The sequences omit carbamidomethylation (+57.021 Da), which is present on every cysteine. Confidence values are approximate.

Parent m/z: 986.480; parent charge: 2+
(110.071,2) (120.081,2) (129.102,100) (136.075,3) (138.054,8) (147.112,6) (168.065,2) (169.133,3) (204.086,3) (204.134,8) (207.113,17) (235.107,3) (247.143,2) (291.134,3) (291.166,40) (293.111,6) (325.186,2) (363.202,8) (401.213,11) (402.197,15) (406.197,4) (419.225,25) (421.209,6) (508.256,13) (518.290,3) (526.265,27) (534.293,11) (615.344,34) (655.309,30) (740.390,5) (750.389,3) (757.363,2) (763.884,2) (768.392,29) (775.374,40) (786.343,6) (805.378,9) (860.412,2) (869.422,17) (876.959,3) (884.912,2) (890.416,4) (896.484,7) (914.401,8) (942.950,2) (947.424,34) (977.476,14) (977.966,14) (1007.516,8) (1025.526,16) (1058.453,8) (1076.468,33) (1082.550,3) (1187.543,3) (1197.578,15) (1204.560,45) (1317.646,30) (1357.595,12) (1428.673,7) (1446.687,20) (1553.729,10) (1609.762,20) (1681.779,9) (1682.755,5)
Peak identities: 147.11 y1, 204.13 y2, 291.17 y3, 419.23 y4, 518.29 y5, 615.34 y6, 775.37 y7, 947.42 y9, 1076.47 y10, 1204.56 y11, 1317.65 y12, 1446.69 y13, 1609.76 y14, 805.38 y14^2, 869.42 y15^2, 235.11 b2, 363.20 b3, 526.27 b4, 655.31 b5, 768.39 b6, 896.48 b7, 1025.53 b8, 1082.55 b9, 1197.58 b10, 1357.60 b11, 1553.73 b13, 1681.78 b14, 884.91 b15^2, 129.10 y1-H2O, 401.21 y4-H2O, 402.20 y4-NH3, 757.36 y7-H2O, 1058.45 y10-H2O, 1187.54 y11-NH3, 1428.67 y13-H2O, 860.41 y15-H2O^2, 508.26 b4-H2O, 1007.52 b8-H2O, 207.11 a2, 977.48 p-H2O^2, 977.97 p-NH3^2, 293.11 internal YE, 325.19 internal PVQ, 406.20 internal YEI, 421.21 internal KYE, 534.29 internal KYEI, 120.08 imm. F, 136.08 imm. Y
Leading candidate: SFKYEIKEGDCPVQSGK
Confidence in the match: 99%
Mods: only the fixed ones | Chemical formula: C86H134N22O29S | Calculated mass: 1970.9408 Da | Explained intensity: 93% | Precursor neutral mass: 1970.945 Da

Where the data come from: The sample under study is from Homo sapiens. Experimental condition: material: urine; clinical group: healthy; extract: protein fraction (ultrafiltration retentate, digested); fraction: fraction 7-9; method: LC-MS/MS, Q Exactive. Peptides were fragmented with HCD.